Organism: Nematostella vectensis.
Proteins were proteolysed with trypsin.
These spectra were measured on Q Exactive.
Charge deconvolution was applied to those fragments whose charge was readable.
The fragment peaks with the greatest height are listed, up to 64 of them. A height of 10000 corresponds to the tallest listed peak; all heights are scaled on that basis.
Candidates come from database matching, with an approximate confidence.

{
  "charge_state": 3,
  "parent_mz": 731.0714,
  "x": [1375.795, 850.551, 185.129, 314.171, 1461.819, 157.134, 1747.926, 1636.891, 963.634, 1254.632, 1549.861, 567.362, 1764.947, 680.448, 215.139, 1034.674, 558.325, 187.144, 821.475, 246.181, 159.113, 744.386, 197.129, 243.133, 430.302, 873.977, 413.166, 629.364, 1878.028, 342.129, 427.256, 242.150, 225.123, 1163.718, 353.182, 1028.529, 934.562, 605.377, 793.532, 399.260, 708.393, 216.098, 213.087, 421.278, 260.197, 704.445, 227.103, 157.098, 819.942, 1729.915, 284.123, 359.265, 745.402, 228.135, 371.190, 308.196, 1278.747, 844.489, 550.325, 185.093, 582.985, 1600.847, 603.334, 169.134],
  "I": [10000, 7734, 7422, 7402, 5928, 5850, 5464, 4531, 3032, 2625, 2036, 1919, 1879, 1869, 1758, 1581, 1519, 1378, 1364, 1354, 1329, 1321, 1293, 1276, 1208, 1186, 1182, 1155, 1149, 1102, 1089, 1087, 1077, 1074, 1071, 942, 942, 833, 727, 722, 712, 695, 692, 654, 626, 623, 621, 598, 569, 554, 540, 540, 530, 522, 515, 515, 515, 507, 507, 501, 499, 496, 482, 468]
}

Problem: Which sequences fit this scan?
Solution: ALEIQSSSPDEAIGLLHAIVK, 0.99

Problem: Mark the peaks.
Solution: internal SP-28 = 157.098 | a2 = 157.134 | internal SP = 185.093 | b2 = 185.129 | internal PD = 213.087 | internal LE-28 = 215.139 | internal QS = 216.098 | internal LE-18 = 225.123 | internal IQ = 242.150 | internal LE = 243.133 | y2 = 246.181 | b3 = 314.171 | internal PDE = 342.129 | internal EIQ-18 = 353.182 | y3 = 359.265 | internal EIQ = 371.190 | a4 = 399.260 | internal PDEA = 413.166 | b4 = 427.256 | y4 = 430.302 | y5 = 567.362 | y6 = 680.448 | y7 = 793.532 | y8 = 850.551 | y17-18^2 = 873.977 | y9 = 963.634 | y10 = 1034.674 | y11 = 1163.718 | y12 = 1278.747 | y13 = 1375.795 | y15 = 1549.861 | y16 = 1636.891 | y17-17 = 1747.926 | y17 = 1764.947 | y18 = 1878.028

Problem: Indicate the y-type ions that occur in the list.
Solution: y2, y3, y4, y5, y6, y7, y8, y9, y10, y11, y12, y13, y15, y16, y17 and y18.

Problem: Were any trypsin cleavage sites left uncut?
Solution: It has none.

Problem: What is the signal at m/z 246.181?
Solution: The peak at m/z 246.181 belongs to y2, i.e. the last 2 residues (VK), charge 1+.